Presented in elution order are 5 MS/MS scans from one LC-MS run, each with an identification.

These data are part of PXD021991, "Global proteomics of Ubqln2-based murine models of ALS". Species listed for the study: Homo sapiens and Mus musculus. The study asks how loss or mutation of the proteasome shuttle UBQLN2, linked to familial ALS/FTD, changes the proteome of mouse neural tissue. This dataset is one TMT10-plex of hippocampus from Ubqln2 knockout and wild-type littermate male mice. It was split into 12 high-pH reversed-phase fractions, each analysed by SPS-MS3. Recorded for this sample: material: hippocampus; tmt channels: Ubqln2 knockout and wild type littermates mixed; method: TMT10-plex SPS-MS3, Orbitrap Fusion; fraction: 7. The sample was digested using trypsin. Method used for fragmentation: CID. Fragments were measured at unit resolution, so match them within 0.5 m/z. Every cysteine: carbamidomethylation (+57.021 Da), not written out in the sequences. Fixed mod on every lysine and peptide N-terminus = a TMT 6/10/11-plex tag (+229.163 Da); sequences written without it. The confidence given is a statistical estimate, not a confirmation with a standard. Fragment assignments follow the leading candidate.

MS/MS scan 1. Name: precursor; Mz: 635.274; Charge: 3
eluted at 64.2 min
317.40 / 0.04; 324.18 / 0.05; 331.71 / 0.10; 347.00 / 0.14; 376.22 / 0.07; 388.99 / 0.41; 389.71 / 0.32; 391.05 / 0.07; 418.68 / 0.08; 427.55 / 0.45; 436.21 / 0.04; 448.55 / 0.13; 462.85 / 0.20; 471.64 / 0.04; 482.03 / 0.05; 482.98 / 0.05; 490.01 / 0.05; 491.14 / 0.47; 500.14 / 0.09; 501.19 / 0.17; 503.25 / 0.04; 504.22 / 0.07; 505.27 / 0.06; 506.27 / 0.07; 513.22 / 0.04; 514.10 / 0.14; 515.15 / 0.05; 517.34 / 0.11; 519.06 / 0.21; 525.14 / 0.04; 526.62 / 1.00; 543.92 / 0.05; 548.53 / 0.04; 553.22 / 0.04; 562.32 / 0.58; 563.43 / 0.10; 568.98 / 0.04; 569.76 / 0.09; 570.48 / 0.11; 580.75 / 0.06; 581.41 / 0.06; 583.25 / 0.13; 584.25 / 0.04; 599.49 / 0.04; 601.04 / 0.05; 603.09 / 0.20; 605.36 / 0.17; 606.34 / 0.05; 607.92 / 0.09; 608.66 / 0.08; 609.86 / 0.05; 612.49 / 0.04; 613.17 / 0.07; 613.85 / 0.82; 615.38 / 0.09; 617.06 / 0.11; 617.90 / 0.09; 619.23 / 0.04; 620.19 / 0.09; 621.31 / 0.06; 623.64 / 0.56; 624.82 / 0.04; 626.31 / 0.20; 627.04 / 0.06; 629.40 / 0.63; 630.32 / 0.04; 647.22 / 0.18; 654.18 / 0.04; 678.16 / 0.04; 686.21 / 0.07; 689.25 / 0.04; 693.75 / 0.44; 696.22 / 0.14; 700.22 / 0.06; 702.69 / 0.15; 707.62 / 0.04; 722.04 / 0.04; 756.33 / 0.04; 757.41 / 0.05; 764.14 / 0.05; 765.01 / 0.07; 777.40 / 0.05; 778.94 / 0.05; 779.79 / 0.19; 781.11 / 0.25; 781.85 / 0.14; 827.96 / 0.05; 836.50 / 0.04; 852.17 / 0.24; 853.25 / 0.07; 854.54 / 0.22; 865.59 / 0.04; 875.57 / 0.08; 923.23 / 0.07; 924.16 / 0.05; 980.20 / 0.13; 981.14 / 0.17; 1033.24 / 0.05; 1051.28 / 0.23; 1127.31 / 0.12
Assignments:
| m/z | ion |
|---|---|
| 347.00 | y3 |
| 519.06 | y5 |
| 781.11 | y7 |
| 852.17 | y8 |
| 923.23 | y9 |
| 980.20 | y10 |
| 1127.31 | y11 |
| 525.14 | b3 |
| 331.71 | b4++ |
| 388.99 | b5++ |
| 462.85 | b6++ |
| 981.14 | b7 |
| 526.62 | b8++ |
| 562.32 | b9++ |
| 693.75 | b11++ |
| 617.06 | y6-NH3 |
| 491.14 | b7++ or y10++ |
| 629.40 | prec-H2O+++ |
| 853.25 | y8 isotope |
Peptide candidates: {"SGEHDFGAAFDGDGDR with a sodium ion in place of a proton (+21.982 Da) (unlocalised)": "90%"}

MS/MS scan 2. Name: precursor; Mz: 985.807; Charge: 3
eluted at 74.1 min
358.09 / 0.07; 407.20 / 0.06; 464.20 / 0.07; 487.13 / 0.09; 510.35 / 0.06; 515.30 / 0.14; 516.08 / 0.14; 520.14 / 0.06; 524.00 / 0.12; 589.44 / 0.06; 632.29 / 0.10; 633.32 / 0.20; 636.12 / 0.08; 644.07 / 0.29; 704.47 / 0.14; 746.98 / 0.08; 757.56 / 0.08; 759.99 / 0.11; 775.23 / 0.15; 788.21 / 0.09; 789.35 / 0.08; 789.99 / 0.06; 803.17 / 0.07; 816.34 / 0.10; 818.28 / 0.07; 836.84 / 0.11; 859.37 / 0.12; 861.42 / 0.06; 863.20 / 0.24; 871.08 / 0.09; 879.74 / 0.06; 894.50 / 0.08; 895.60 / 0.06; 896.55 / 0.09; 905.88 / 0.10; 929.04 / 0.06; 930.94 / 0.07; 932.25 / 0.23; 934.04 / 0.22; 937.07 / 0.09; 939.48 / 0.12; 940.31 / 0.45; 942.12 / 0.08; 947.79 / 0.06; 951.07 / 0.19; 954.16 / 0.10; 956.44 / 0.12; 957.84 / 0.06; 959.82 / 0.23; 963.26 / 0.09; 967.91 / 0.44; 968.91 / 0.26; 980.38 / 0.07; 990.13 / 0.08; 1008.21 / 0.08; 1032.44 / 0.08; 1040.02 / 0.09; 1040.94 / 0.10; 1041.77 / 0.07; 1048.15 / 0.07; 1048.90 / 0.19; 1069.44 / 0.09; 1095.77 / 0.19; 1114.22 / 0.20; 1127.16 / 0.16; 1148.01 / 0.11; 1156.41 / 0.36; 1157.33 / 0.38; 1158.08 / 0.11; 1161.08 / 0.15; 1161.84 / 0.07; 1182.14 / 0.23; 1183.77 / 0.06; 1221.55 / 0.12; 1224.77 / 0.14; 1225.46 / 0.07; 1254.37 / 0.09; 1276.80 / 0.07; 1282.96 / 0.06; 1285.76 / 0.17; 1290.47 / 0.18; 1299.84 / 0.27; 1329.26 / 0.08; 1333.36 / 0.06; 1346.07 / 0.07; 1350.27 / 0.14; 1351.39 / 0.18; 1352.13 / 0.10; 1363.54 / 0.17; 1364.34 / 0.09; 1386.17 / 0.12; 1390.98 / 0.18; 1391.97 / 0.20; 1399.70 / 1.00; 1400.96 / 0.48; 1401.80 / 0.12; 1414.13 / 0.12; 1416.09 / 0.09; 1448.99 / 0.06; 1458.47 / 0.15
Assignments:
| m/z | ion |
|---|---|
| 636.12 | y3 |
| 1008.21 | y6 |
| 1350.27 | y10 |
| 1048.15 | y17++ |
| 1156.41 | y20++ |
| 644.07 | b4 |
| 788.21 | b6 |
| 859.37 | b7 |
| 956.44 | b8 |
| 1333.36 | y10-NH3 |
| 818.28 | y12-H2O++ |
| 487.13 | a3 |
Peptide candidates: {"GVEEGSAPAGCGFRPASSENEEMK isolated at M+1": "99%"}
Matched intensity: 11%
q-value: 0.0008
From protein: Inositol hexakisphosphate and diphosphoinositol-pentakisphosphate kinase 1 (Ppip5k1, A2ARP1)
Residues whose order the peaks leave open: G1-E4, G5-S6, A9-R14, P15-S18, E19-E21, E22-K24

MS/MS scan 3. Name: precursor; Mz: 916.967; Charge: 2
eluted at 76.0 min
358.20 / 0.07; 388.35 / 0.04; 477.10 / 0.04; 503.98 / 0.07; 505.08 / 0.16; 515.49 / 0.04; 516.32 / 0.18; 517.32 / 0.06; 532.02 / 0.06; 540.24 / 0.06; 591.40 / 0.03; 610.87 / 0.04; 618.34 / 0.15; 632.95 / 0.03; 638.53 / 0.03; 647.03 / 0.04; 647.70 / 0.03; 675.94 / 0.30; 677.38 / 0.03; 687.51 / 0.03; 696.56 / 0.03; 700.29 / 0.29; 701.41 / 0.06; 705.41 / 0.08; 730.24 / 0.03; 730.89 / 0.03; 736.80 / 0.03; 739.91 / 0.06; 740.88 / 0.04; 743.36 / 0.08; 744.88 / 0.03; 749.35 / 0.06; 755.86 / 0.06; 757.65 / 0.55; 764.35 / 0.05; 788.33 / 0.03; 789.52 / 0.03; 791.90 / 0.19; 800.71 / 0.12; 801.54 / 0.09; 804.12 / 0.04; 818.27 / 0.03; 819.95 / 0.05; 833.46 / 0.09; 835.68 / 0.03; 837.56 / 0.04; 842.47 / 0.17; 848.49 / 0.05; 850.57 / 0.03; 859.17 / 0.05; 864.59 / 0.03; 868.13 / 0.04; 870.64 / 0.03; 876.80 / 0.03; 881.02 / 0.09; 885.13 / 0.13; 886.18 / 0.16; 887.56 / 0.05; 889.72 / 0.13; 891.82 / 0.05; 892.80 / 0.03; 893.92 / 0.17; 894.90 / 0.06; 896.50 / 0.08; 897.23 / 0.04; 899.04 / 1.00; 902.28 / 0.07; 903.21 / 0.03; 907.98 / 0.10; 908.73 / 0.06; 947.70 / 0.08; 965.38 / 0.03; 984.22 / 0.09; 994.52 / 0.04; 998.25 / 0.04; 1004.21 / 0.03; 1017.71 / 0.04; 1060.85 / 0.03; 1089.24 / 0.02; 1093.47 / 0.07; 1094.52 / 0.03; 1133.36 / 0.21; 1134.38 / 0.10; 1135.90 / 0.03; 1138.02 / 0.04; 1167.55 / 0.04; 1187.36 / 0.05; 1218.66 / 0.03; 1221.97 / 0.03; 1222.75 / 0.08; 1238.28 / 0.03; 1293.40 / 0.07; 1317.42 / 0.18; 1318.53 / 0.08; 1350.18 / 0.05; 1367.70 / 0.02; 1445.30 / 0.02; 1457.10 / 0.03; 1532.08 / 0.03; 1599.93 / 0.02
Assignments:
| m/z | ion |
|---|---|
| 540.24 | y5 |
| 1133.36 | y11 |
| 1317.42 | y13 |
| 516.32 | b3 |
| 700.29 | b5 |
| 965.38 | b8 |
| 1093.47 | b9 |
| 907.98 | prec-H2O++ |
| 517.32 | b3 isotope |
| 701.41 | b5 isotope |
| 1094.52 | b9 isotope |
| 1134.38 | y11 isotope |
| 1318.53 | y13 isotope |
Peptide candidates: {"ASQPSPPAQEAGYSTL": "99%"}
Matched intensity: 18%
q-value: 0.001
From protein: Microtubule-associated protein 2 (Map2, P20357)
Residues whose order the peaks leave open: A1-Q3, P4-S5, P6-A8, E10-A11, G12-L16

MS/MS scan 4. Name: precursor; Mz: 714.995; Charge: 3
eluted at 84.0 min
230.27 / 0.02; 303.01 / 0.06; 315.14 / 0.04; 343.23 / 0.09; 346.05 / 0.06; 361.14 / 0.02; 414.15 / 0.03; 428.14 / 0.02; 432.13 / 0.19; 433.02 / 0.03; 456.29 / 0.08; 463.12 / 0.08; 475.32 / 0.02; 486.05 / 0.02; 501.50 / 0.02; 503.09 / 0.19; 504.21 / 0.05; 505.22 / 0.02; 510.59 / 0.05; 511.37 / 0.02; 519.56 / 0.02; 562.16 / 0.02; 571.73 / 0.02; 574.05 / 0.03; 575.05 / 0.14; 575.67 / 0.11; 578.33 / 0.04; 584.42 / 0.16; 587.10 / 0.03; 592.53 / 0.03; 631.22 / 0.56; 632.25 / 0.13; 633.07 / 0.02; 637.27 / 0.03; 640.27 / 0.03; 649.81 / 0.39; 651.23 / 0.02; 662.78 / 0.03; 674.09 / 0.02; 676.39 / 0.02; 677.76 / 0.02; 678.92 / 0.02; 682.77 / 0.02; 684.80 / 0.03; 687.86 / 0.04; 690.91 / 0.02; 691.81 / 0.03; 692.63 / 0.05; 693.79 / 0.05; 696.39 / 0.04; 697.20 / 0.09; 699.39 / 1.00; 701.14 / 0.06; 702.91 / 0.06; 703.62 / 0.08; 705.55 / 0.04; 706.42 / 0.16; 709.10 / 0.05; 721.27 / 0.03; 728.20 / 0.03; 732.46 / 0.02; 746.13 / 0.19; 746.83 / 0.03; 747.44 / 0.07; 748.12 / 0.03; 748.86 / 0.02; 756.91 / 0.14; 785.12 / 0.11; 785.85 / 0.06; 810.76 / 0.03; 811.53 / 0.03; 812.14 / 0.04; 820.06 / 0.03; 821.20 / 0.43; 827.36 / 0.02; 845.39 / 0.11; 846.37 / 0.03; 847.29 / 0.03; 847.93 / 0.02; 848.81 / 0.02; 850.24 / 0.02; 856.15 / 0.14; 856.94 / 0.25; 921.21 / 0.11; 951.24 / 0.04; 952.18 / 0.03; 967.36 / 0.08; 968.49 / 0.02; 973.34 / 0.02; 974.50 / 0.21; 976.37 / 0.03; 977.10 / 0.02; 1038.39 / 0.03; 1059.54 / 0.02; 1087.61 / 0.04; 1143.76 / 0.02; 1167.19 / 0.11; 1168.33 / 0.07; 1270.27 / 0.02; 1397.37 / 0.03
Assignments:
| m/z | ion |
|---|---|
| 303.01 | y2 |
| 503.09 | y4 |
| 574.05 | y5 |
| 631.22 | y6 |
| 746.13 | y7 |
| 845.39 | y8 |
| 976.37 | y9 |
| 361.14 | b1 |
| 721.27 | b5 |
| 850.24 | b6 |
| 951.24 | b7 |
| 1038.39 | b8 |
| 1167.19 | b9 |
| 584.42 | b9++ |
| 649.81 | b10++ |
| 699.39 | b11++ |
| 756.91 | b12++ |
| 785.12 | b13++ |
| 821.20 | b14++ |
| 921.21 | b16++ |
| 728.20 | y7-H2O |
| 575.05 | b9-H2O++ |
| 432.13 | y3 or b2 |
| 856.15 | y16++ or b15++ |
| 504.21 | y4 isotope |
| 632.25 | y6 isotope |
| 846.37 | y8 isotope |
| 952.18 | b7 isotope |
| 1168.33 | b9 isotope |
Peptide candidates: {"MAGTMETSEMVN[Deamidated]GAAEQR": "98%"}
Matched intensity: 59%
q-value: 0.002
From protein: Spectrin beta chain, non-erythrocytic 1 (Sptbn1, Q62261)
Residues whose order the peaks leave open: A2-M5, A15-E16, Q17-R18

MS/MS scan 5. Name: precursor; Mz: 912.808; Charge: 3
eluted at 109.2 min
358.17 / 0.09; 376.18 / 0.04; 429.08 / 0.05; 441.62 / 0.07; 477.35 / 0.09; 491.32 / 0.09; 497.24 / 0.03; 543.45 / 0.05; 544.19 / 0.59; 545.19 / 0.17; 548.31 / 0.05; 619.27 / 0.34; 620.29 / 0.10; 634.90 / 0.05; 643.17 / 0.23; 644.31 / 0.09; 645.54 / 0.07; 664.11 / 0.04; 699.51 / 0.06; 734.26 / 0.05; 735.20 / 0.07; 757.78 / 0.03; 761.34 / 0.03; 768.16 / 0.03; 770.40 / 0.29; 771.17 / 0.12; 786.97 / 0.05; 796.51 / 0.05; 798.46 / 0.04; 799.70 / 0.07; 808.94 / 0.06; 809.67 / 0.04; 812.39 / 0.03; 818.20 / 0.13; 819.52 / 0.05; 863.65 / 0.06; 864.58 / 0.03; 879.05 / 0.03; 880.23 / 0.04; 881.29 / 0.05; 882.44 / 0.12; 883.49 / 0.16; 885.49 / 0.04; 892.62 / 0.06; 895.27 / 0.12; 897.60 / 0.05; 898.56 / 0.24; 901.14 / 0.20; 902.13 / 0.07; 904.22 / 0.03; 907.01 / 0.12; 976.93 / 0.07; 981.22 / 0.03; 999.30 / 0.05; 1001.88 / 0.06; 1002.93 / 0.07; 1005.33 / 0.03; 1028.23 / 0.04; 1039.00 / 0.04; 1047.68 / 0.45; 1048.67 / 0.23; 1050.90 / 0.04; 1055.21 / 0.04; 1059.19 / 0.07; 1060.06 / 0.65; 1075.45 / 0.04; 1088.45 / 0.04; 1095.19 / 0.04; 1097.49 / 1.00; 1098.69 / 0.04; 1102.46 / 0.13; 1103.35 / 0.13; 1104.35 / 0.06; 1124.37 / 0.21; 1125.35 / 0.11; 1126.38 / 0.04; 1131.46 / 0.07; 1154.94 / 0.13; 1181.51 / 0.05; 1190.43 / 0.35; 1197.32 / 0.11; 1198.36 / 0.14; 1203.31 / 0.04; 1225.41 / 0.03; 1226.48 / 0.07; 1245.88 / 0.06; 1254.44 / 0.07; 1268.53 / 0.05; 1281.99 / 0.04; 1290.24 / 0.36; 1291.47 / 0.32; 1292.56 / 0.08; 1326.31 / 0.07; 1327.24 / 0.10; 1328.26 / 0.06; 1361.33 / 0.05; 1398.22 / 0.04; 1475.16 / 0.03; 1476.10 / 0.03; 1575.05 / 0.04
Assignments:
| m/z | ion |
|---|---|
| 376.18 | y1 |
| 477.35 | y2 |
| 548.31 | y3 |
| 619.27 | y4 |
| 734.26 | y5 |
| 885.49 | y6 |
| 1124.37 | y9 |
| 1225.41 | y10 |
| 770.40 | y14++ |
| 1047.68 | y20++ |
| 1097.49 | y21++ |
| 1154.94 | y22++ |
| 1190.43 | y23++ |
| 358.17 | b1 |
| 429.08 | b2 |
| 544.19 | b3 |
| 643.17 | b4 |
| 882.44 | b7 |
| 491.32 | b8++ |
| 1197.32 | b10 |
| 1268.53 | b11 |
| 907.01 | prec-H2O+++ |
| 545.19 | b3 isotope |
| 620.29 | y4 isotope |
| 644.31 | b4 isotope |
| 1125.35 | y9 isotope |
Peptide candidates: {"QADVPAAVTDAAATTPAAEDAATK plus a sodium ion in place of a proton (+21.982 Da), site not determined": "90%"}
From protein: Neuromodulin (Gap43, P06837)